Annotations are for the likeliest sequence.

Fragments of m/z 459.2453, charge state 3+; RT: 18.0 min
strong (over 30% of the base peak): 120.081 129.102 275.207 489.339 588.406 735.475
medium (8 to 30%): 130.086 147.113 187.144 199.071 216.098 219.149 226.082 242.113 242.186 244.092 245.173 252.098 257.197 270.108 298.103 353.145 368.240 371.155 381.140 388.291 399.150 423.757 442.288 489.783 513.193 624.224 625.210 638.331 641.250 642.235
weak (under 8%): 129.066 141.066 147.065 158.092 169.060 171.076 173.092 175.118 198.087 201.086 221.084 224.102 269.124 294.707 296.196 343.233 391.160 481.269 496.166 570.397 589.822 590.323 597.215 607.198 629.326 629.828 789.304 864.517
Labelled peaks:
Imm-F: 120.081
y1-H2O: 129.102
y1-NH3: 130.086
y1: 147.113
b2-H2O: 198.087
b2-NH3: 199.071
b2: 216.098
internal E(-h2o)N: 226.082
internal IK: 242.186
internal NE: 244.092
y4++: 245.173
y2-H2O: 257.197
b3-H2O: 269.124
b3-NH3: 270.108
y2: 275.207
y5++: 294.707
internal TIK: 343.233
y6++: 368.240
b4-NH3: 381.140
y3: 388.291
internal NEF: 391.160
y7-H2O++: 423.757
y8-NH3++: 481.269
y4: 489.339
y8++: 489.783
y5-H2O: 570.397
y5: 588.406
b6-NH3: 624.224
y11-NH3++: 629.326
y11-NH3++ isotope: 629.828
b6: 641.250
y6: 735.475
y7: 864.517
Ranked matches:
1. TNAE(-h2o)NEFVTIKK (confidence 50%)
2. T(-h2o)NAENEFVTIKK (confidence 30%)
3. anything else (confidence 20%)

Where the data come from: The sample: material: biological traces on historical clothing; extract: SDS-PAGE single band, trypsin digest. The digestion used trypsin. Note that the instrument was Orbitrap Astral.